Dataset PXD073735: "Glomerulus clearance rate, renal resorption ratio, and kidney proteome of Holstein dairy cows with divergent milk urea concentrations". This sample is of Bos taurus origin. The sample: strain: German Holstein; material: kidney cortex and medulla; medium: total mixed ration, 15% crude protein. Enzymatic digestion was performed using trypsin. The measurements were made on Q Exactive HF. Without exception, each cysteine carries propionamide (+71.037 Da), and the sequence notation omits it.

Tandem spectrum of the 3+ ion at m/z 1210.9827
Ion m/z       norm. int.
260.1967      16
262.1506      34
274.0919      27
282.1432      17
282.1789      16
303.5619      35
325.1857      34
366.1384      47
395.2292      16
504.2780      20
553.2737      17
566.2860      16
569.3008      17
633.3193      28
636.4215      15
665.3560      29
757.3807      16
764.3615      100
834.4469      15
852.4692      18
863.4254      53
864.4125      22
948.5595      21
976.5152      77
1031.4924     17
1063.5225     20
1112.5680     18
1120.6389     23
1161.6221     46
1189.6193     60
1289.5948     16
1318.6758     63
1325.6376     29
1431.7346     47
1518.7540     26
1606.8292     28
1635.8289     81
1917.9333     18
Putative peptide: QLGNLGVLGITAPVQYGGSGLGFLENVLVMEEISR 90%
Mods: none; Molecular formula: C162H264N42O50S; Calculated monoisotopic mass: 3629.9127 Da; Precursor mass error: +3.7 ppm; Explained intensity: 59%; Protein match: Isovaleryl-CoA dehydrogenase, mitochondrial (IVD, Q3SZI8); Position in protein: 86-120; Species: Bos taurus; Measured neutral mass: 3629.926 Da; Stretches of unproven order: Q1-L21, G22-F23, N26-V27, E32-I33, S34-R35
Marked peaks:
262.15 y2
282.14 b3-NH3
325.19 int(PVQ)
504.28 y4
566.29 b6-NH3
633.32 y5
665.36 b7-NH3
764.36 y6
863.43 y7
948.56 b10-NH3
976.52 y8
1120.64 b12-NH3
1189.62 y10
1318.68 y11
1431.73 y12
1635.83 y14